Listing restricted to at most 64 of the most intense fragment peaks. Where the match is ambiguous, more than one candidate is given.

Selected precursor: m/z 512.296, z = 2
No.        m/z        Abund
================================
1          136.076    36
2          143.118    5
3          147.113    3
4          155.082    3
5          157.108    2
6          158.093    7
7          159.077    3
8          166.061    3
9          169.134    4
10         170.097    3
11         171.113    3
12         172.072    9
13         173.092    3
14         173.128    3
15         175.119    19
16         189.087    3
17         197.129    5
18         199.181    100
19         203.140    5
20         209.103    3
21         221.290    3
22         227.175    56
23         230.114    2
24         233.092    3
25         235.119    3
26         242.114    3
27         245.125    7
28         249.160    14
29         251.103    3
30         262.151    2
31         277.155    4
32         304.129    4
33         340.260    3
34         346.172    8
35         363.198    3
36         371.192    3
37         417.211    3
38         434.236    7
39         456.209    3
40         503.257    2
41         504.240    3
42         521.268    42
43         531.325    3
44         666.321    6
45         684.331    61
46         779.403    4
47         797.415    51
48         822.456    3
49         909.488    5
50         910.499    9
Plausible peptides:
  LLIYSATSR: 75%
Assigned peaks: a2 (199.18) | y6 (684.33) | b2 (227.18) | y7 (797.42) | y5 (521.27) | immonium Y (136.08) | y1 (175.12) | int(IY-CO) (249.16) | y8 (910.50) | y3-NH3 (346.17) | y1-NH3 (158.09) | y2-NH3 (245.13) | y4 (434.24) | y6-H2O (666.32) | int(IY) (277.16) | y7-H2O (779.40) | int(YS) (251.10) | b3 (340.26) | int(TS) (189.09) | y3 (363.20) | int(SA) (159.08) | y4-NH3 (417.21) | int(AT-H2O) (155.08) | y5-NH3 (504.24) | int(AT) (173.09) | int(YS-H2O) (233.09) | y5-H2O (503.26) | y1-H2O (157.11) | y2 (262.15)

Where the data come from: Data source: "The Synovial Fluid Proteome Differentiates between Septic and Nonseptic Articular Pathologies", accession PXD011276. The sample originates from Equus caballus. The sample: material: synovial fluid; health: osteochondrosis; extract: ProteoMiner low-abundance protein enrichment, on-bead tryptic digest. Cleavage enzyme: trypsin. Mass spectrometer: Q Exactive.